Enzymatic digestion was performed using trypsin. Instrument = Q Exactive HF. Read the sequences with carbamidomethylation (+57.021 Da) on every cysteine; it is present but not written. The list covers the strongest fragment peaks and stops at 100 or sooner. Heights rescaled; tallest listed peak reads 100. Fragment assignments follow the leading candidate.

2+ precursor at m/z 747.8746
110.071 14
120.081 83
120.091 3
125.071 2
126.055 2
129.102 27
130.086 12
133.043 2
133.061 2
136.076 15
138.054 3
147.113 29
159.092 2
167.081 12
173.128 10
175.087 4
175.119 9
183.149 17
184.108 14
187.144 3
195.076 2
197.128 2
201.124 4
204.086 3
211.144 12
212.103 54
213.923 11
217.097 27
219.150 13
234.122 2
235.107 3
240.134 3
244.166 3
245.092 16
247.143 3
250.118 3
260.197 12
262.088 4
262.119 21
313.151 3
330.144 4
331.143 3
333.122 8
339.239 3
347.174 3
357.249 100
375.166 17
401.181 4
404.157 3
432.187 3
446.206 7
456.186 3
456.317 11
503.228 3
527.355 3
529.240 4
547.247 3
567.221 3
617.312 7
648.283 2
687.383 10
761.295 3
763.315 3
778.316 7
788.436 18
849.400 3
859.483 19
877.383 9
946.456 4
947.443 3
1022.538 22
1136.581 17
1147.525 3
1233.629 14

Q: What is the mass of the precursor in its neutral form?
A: 1493.735 Da, which is the difference m/z − 1.00728 multiplied by 2.

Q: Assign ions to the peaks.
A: immonium F (120.081), y1-18 (129.102), y1-17 (130.086), immonium C(cam) (133.043), immonium Y (136.076), y1 (147.113), int PL-28 (183.149), int NP-28 (184.108), int VP (197.128), int PL (211.144), int NP (212.103), a2 (234.122), int YA (235.107), b2-17 (245.092), y2 (260.197), b2 (262.119), int CAV (331.143), int ATC (333.122), y3-18 (339.239), y3 (357.249), int PNY (375.166), int ATCA (404.157), int PNYA (446.206), b4-17 (456.186), y4 (456.317), y5 (527.355), int PNYAT (547.247), y11^2 (617.312), y6 (687.383), y7 (788.436), y8 (859.483), y9 (1022.538), y10 (1136.581), y11 (1233.629)

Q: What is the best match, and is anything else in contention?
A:
  FNPNYATCAVPLK: near certain

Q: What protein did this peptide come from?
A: Uncharacterized protein (DPMN_128578, A0A9D4JXJ5), residues 87 to 99; it is shared, with other genes numbering 1.

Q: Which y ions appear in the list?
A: y1, y2, y3, y4, y5, y6, y7, y8, y9, y10 and y11.

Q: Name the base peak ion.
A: The signal at m/z 357.249 is annotated y3: the last 3 residues (PLK), charge 1+.

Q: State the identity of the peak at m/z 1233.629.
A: The m/z 1233.629 peak is y11, meaning the last 11 residues (PNYATCAVPLK), charge 1+.